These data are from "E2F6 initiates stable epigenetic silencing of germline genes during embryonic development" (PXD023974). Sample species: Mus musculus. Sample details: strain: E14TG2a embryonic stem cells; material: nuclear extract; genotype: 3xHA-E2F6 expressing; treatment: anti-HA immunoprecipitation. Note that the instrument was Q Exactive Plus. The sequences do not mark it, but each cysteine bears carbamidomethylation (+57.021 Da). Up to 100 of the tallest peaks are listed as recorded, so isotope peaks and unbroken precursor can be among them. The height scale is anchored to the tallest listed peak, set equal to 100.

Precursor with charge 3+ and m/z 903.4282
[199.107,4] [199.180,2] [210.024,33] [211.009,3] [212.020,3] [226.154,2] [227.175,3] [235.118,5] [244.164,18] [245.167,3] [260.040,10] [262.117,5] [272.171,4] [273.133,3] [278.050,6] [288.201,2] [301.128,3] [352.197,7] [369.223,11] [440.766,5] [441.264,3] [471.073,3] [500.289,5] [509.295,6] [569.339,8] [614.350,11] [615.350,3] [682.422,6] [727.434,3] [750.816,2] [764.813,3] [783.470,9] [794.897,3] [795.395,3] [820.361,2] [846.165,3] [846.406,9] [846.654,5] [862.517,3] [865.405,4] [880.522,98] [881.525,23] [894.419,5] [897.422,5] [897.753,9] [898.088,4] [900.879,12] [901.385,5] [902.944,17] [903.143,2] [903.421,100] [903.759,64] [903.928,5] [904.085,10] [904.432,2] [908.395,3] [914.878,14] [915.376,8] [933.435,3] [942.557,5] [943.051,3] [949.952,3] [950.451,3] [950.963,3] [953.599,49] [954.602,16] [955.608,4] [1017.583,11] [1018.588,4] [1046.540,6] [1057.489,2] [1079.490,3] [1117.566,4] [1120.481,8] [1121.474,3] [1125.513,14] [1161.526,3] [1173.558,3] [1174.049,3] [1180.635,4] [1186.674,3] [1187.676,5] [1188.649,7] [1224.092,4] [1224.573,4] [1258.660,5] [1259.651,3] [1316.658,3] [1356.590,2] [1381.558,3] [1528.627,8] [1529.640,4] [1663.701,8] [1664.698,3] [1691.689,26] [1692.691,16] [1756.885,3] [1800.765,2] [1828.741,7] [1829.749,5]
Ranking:
1) FNTQCTRPDCTFYHPTITVPPR [0.99]
Modified residues: only the fixed ones
Formula: C119H178N34O35S2
Monoisotopic mass: 2707.2635 Da
Precursor error: -0.3 ppm
Share of listed intensity explained: 62%
Bonds covered: 13 of 21
Species: Mus musculus
Peak annotations: 199.107: internal PT; 235.118: internal HP; 262.117: b2; 272.171: y2; 273.133: internal YH-CO; 301.128: internal YH; 352.197: y3-NH3; 369.223: y3; 440.766: y8++; 441.264: y8++ isotope; 500.289: y9-H2O++; 509.295: y9++; 569.339: y5; 682.422: y6; 764.813: b12++; 783.470: y7; 794.897: y13++; 795.395: y13++ isotope; 862.517: y8-H2O; 880.522: y8; 881.525: y8 isotope; 897.422: parent-H2O+++; 897.753: parent-H2O+++ isotope; 898.088: parent-H2O+++ 2nd isotope; 903.421: parent+++; 903.759: parent+++ isotope; 904.085: parent+++ 2nd isotope; 904.432: parent+++ 3rd isotope; 908.395: b7; 914.878: b14++; 915.376: b14++ isotope; 1017.583: y9; 1018.588: y9 isotope; 1120.481: b9; 1121.474: b9 isotope; 1161.526: b19-H2O++; 1173.558: y19++; 1174.049: y19++ isotope; 1180.635: y10; 1381.558: b11; 1528.627: b12; 1529.640: b12 isotope; 1663.701: a13; 1664.698: a13 isotope; 1691.689: b13; 1692.691: b13 isotope; 1800.765: a14; 1828.741: b14; 1829.749: b14 isotope